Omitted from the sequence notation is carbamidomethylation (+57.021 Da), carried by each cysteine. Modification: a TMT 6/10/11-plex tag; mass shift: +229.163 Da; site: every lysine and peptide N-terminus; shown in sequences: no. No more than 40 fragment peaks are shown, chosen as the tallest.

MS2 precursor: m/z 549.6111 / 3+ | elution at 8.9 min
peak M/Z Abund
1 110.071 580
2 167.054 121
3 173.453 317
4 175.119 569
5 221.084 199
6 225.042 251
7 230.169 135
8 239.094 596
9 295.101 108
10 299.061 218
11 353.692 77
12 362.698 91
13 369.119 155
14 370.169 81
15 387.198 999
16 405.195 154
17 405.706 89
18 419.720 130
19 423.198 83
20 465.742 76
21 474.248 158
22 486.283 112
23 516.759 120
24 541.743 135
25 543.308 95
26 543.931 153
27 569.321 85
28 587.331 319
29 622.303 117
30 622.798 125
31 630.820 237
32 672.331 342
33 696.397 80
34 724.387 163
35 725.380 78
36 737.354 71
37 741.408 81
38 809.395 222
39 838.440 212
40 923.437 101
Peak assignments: 175.119: y1 +R, 387.198: y3 +PD, 672.331: y6 +GLD, 809.395: y7 +H, 405.195: y7++, 923.437: y8 +N, 486.283: b3 +ANA, 587.331: b4 +T, 724.387: b5 +H, 362.698: b5++, 838.440: b6 +N, 419.720: b6++, 516.759: b8++ +HG, 630.820: b10++ +LD, 370.169: y3-NH3, 569.321: b4-H2O, 353.692: b5-H2O++, 622.303: b10-NH3++, 696.397: a5, 543.931: parent-NH3+++, 423.198: HGLD internal, 110.071: imm. H, 230.169: whole tag
Proposed sequence: ANATHNHGLDPDR (99%)
Molecular formula: C65[13C]4H108N23[15N]O23
Backbone bonds with an ion: 8 of 12
Neutral mass: 1645.811 Da
Order not shown by the fragments: A1-A3, L9-D10, P11-D12

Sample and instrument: The sample was prepared from Arabidopsis thaliana. Sample details: material: seedling. The proteins were cleaved with trypsin. Note that the data were acquired on Q Exactive with HCD fragmentation.